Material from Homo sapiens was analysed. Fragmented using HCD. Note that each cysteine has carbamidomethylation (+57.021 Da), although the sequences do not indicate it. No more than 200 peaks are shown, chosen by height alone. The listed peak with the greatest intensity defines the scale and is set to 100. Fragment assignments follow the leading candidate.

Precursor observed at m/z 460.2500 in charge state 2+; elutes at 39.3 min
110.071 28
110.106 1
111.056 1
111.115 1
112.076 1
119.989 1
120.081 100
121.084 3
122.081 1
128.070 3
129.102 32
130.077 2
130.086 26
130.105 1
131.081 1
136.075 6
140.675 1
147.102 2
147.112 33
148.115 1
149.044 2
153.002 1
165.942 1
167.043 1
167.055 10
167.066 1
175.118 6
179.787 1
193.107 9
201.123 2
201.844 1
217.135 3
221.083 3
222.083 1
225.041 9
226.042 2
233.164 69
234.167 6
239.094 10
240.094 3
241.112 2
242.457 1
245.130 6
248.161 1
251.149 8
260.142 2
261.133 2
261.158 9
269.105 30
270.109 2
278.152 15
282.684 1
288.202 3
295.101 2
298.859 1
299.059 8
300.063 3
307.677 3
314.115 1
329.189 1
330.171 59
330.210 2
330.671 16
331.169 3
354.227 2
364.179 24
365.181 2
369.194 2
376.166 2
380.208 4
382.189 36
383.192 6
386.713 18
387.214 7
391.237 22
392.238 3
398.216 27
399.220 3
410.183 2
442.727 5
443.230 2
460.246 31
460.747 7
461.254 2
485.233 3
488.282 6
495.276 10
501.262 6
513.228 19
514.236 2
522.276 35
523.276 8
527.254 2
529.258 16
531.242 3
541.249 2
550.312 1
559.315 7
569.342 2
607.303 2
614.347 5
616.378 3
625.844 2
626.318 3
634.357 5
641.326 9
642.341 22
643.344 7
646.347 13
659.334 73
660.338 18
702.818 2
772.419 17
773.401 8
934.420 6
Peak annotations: 147.112 -> y1 +K; 278.152 -> y2 +M; 391.237 -> y3 +L; 522.276 -> y4 +M; 659.334 -> y5 +H; 330.171 -> y5^2; 772.419 -> y6 +L; 386.713 -> y6^2; 261.158 -> b2 +FL; 398.216 -> b3 +H; 529.258 -> b4 +M; 642.341 -> b5 +L; 129.102 -> y1-H2O; 130.086 -> y1-NH3; 260.142 -> y2-H2O; 380.208 -> b3-H2O; 233.164 -> a2; 501.262 -> a4; 614.347 -> a5; 460.246 -> prec^2; 217.135 -> int. ML-CO; 241.112 -> int. HM-CO; 245.130 -> int. ML; 251.149 -> int. LH; 269.105 -> int. HM; 382.189 -> int. LHM; 495.276 -> int. LHML; 513.228 -> int. HMLM; 110.071 -> imm(H); 120.081 -> imm(F); 121.084 -> imm(F)+i; 130.105 -> y1-H2O+i; 148.115 -> y1+i; 234.167 -> a2+i; 270.109 -> int. HM+i; 330.671 -> y5^2+i; 383.192 -> int. LHM+i; 387.214 -> y6^2+i; 392.238 -> y3+i; 399.220 -> b3+i; 460.747 -> prec^2+i; 514.236 -> int. HMLM+i; 523.276 -> y4+i; 643.344 -> b5+i; 660.338 -> y5+i
First choice: FLHMLMK, probability 90%
Mods: none; Chemical formula: C43H70N10O8S2; Calculated mass: 918.4820 Da; Bond coverage: 6 of 6; Protein: Secretagogin (SCGN, O76038); Protein positions: 41-47; Organism: Homo sapiens; Precursor neutral mass: 918.485 Da